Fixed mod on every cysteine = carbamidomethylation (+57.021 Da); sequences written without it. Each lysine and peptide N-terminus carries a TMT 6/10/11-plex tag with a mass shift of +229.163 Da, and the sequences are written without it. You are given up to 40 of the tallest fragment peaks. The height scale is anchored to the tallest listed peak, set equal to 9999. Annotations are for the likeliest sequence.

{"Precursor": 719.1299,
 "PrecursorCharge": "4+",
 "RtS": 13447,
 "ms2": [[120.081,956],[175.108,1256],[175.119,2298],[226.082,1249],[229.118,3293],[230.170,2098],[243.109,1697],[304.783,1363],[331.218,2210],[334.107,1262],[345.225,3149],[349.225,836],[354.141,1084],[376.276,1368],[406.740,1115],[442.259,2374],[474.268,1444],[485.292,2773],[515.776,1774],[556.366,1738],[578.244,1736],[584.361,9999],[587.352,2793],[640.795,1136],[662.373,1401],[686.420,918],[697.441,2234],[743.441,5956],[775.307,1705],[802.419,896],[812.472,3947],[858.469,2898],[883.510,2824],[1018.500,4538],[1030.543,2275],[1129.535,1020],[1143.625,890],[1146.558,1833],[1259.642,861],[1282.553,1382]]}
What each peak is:
175.119,y(1)
345.225,y(3)
474.268,y(4)
587.352,y(5)
686.420,y(6)
743.441,y(7)
858.469,y(8)
1018.500,y(9)
1146.558,y(10)
1259.642,y(11)
331.218,b(1)
485.292,b(3)
584.361,b(4)
697.441,b(5)
812.472,b(6)
883.510,b(7)
1030.543,b(8)
1143.625,b(9)
1129.535,y(10)-17
556.366,a(4)
229.118,int(ID)
243.109,int(QN)
334.107,int(DAM(ox))
230.170,whole tag
ID: TPGVIDAM(ox)LVQNQLQCN(deam)GVLEGIR picked at isotope +2
Estimated probability: 90%
Other possibilities: n/a
PTMs: oxidation on M8 and deamidation on N17
Molecular formula: C119[13C]4H208N33[15N]O40S2
Explained intensity: 75%
Neutral mass: 2872.490 Da (M+2 peak)
Order taken from the database: P2-G3, V10-Q13, G22-I23

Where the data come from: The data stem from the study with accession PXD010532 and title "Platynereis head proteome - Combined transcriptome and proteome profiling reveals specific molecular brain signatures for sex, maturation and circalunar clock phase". The biological material was derived from Platynereis dumerilii. The proteins were cleaved with trypsin. Acquired on Q Exactive with HCD.